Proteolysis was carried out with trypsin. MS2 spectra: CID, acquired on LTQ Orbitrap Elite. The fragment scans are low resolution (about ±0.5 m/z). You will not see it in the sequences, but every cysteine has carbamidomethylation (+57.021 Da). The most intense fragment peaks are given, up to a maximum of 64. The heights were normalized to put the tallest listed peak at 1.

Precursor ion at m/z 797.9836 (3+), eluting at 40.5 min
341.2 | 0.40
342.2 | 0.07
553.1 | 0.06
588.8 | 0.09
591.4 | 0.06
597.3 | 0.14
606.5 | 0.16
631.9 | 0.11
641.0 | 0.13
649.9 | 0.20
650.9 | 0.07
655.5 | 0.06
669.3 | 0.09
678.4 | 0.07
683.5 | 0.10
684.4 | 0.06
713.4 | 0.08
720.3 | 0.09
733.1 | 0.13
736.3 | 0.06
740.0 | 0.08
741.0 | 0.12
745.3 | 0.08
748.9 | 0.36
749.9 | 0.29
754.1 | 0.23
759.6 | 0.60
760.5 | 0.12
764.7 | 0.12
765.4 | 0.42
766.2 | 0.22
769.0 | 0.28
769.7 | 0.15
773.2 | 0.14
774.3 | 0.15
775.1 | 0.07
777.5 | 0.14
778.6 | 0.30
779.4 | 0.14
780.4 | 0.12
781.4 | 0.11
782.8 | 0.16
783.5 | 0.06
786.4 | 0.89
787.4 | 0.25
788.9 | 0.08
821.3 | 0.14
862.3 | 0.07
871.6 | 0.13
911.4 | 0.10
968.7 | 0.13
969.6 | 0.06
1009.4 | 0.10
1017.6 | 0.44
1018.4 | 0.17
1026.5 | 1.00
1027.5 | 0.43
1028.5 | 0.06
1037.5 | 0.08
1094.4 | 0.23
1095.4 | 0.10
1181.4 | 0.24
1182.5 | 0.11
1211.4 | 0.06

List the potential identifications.
TGSEHNGPMDGQSGSETS[Phospho]PDPPK
Confidence: strong

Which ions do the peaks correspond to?
1026.5 is b20++; 786.4 is b16++; 1017.6 is b20-H2O++; 765.4 is precursor-H3PO4+++; 341.2 is y3; 1181.4 is y11; 1094.4 is y10; 649.9 is b13++; 606.5 is b12++ or y12-H3PO4++; 777.5 is b16-H2O++; 597.3 is b12-H2O++; 821.3 is y7; 968.7 is b19++; 1182.5 is y11 iso1; 911.4 is b9 or b18-H2O++; 1095.4 is y10 iso1; 1009.4 is y19++ or b10-NH3; 669.3 is b14-H2O++; 720.3 is y6; 1037.5 is y9; 678.4 is b14++; 655.5 is y12++; 591.4 is y11++; 553.1 is y5; 1211.4 is b12

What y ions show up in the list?
y3, y5, y6, y7, y9, y10, y11 and y12.